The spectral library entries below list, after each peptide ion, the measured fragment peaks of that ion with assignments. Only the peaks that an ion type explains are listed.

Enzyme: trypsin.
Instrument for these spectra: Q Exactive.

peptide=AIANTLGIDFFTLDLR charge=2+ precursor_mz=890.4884
120.08 312 immonium F
157.13 380 a2
158.09 48 y1-NH3
175.12 321 y1
185.13 381 b2
186.09 116 AN internal
187.15 31 TL-CO internal
198.09 59 NT-H2O internal
215.14 73 TL internal
216.10 56 NT internal
229.12 39 ID internal
256.17 46 b3
286.14 64 GID internal
288.20 999 y2
911.50 460 y7
1026.53 228 y8
1139.61 86 y9
1196.64 667 y10
Probability correct: 99%